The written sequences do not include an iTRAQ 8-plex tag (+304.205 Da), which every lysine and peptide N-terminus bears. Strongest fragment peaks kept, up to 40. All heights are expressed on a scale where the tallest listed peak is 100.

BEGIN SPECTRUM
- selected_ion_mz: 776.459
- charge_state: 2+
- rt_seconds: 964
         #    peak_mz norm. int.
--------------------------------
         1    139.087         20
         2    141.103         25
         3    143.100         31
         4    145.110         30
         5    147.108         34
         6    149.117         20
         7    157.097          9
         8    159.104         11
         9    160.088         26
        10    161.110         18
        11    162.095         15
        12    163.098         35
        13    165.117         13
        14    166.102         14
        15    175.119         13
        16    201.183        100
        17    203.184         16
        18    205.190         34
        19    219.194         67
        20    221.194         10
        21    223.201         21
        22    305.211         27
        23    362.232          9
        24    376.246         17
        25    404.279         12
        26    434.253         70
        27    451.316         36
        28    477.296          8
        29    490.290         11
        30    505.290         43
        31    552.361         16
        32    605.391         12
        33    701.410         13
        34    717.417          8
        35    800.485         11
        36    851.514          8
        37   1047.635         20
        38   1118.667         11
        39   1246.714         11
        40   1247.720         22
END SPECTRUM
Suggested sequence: EAPVVAETK, probability 90%
Monoisotopic mass: 1550.9129 Da; Cleavages seen: 6 of 8; Residues the ladder does not order: P3-V4, A6-E7
What each peak is: 434.253 [b1], 505.290 [b2], 451.316 [y1], 305.211 [cleaved tag], 1047.635 [y7], 552.361 [y2], 701.410 [b4], 1118.667 [y8], 800.485 [b5], 851.514 [y5], 477.296 [a2]

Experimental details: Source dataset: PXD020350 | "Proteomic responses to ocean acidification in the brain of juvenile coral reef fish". The sample was prepared from Acanthochromis polyacanthus. Conditions of this sample: material: whole brain; time: juvenile, 5 weeks old; extract: protein, tryptic peptides, SCX fractionated; mixed channels: control and elevated CO2 (short-term, long-term, inter-generational) for sensitive and tolerant parental phenotypes. Digestion: trypsin. For these measurements the instrument was Q Exactive HF.